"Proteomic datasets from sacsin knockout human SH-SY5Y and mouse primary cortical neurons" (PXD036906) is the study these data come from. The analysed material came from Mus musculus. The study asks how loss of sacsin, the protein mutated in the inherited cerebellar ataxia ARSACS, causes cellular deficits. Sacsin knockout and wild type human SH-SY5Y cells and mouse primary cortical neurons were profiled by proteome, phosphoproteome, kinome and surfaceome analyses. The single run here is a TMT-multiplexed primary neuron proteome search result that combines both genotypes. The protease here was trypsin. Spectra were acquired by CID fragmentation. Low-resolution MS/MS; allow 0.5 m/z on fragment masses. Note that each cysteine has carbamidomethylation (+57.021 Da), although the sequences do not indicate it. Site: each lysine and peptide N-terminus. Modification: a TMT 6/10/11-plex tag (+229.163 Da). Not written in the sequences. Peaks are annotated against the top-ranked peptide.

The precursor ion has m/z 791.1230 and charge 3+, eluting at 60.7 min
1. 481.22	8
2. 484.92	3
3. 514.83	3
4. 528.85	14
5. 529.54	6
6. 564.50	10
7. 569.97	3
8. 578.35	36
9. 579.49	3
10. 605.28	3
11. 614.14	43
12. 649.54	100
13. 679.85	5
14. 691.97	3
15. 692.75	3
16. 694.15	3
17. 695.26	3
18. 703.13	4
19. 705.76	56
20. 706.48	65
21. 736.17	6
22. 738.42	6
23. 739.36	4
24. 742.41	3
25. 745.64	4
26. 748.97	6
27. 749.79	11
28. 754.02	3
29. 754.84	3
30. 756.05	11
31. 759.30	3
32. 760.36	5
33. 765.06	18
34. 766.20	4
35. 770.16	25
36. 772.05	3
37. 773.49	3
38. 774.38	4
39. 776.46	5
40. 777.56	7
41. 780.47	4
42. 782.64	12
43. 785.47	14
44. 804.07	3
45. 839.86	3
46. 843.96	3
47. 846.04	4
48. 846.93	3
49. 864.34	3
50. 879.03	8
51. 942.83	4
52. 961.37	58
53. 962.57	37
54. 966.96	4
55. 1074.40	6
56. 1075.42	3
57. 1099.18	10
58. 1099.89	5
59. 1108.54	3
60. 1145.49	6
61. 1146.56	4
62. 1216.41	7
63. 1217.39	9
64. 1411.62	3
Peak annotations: 481.22 -> y9++ | 528.85 -> b5++ or y10-H2O++ | 564.50 -> y11-H2O++ or y11-NH3++ | 578.35 -> b6++ | 614.14 -> b7++ | 649.54 -> b8++ | 694.15 -> y6 | 705.76 -> b9++ | 765.06 -> y7 | 766.20 -> y7 M+1 | 770.16 -> y15-H2O++ | 804.07 -> b11++ | 864.34 -> y8 | 961.37 -> y9 | 1074.40 -> y10 | 1075.42 -> y10 M+1 | 1099.18 -> b17++ | 1145.49 -> y11 | 1146.56 -> y11 M+1 | 1216.41 -> y12 | 1411.62 -> y14-H2O
Best hit: KINQNVAALPVASSVMDR
Posterior probability: 0.99
Competing matches: nothing close
PTMs: only the fixed ones
Chemical formula: C97[13C]8H181N27[15N]2O30S
Calculated mass: 2370.3459 Da
Precursor error: +0.5 ppm
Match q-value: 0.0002
Species: Mus musculus
Measured neutral mass: 2370.347 Da
Order not fixed by the main ion series: K1-V6, S13-D17